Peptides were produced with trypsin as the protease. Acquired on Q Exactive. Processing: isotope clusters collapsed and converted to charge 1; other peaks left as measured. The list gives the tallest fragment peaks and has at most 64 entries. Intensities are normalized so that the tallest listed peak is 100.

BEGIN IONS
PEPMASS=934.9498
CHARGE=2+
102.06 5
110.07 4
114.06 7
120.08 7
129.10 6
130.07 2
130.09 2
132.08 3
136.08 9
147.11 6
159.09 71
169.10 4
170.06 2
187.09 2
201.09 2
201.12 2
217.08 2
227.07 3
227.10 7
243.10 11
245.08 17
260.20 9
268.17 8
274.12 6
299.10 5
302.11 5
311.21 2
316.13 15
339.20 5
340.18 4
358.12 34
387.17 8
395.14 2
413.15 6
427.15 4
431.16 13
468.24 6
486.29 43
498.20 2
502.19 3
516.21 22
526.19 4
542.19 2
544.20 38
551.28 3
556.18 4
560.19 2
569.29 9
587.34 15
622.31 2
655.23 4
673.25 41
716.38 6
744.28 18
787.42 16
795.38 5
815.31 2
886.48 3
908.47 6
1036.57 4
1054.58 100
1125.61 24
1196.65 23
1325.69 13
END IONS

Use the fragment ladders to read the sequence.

The neutral mass is 1867.885 Da for the 2+ precursor at m/z 934.9498.

The y ions, taken from the C-terminus, build up from water plus a proton (19.018):
y1 147.11: +128.09 = K
y2 260.20: +113.09 = L/I
y4 486.29: +226.09 = a gap that could be E + P
y5 587.34: +101.05 = T
y6 716.38: +129.04 = E
y7 787.42: +71.04 = A
y8 886.48: +99.06 = V
y10 1054.58: +168.10 = a gap that could be A + P
y11 1125.61: +71.03 = A
y12 1196.65: +71.04 = A
y13 1325.69: +129.04 = E
Last y ion to whole peptide (MH+): 543.20 = an open gap

Take a proton (1.007) as the start and read the b series from the N-terminus:
b1 114.06: +113.05 = A with the terminal +42.01
b2 243.10: +129.04 = E
b3 358.12: +115.02 = D
b4 544.20: +186.08 = W
b5 673.25: +129.05 = E
b6 744.28: +71.03 = A
b7 815.31: +71.03 = A

That gives [+42.0106]-AEDWEAA(168.10 Da)VAET(226.09 Da)LK; these steps do not settle the rest. L stands for leucine or isoleucine, which have the same mass.

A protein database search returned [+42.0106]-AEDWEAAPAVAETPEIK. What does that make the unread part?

- PA: calculated 168.090, observed 168.10
- PE: calculated 226.095, observed 226.09
The peptide's calculated mass is 1867.884 Da.

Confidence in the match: 99%
Peak labels:
| m/z | ion |
|---|---|
| 102.06 | Imm-E |
| 114.06 | b1 |
| 129.10 | y1-H2O |
| 130.09 | y1-NH3 |
| 147.11 | y1 |
| 159.09 | Imm-W |
| 169.10 | int(AP) |
| 201.09 | int(EA) |
| 217.08 | int(ED-CO) |
| 227.07 | int(ED-H2O) |
| 227.10 | int(PE) |
| 243.10 | b2 |
| 245.08 | int(ED) |
| 260.20 | y2 |
| 268.17 | int(PAV) |
| 274.12 | int(DW-CO) |
| 302.11 | int(DW) |
| 316.13 | int(WE) |
| 339.20 | int(APAV) |
| 340.18 | int(PEI) |
| 358.12 | b3 |
| 387.17 | int(WEA) |
| 413.15 | int(EDW-H2O) |
| 431.16 | int(EDW) |
| 468.24 | int(PAVAE) |
| 486.29 | y4 |
| 502.19 | int(DWEA) |
| 516.21 | a4 |
| 526.19 | b4-H2O |
| 544.20 | b4 |
| 560.19 | int(EDWE) |
| 569.29 | int(PAVAET) |
| 587.34 | y5 |
| 655.23 | b5-H2O |
| 673.25 | b5 |
| 716.38 | y6 |
| 744.28 | b6 |
| 787.42 | y7 |
| 815.31 | b7 |
| 886.48 | y8 |
| 1036.57 | y10-H2O |
| 1054.58 | y10 |
| 1125.61 | y11 |
| 1196.65 | y12 |
| 1325.69 | y13 |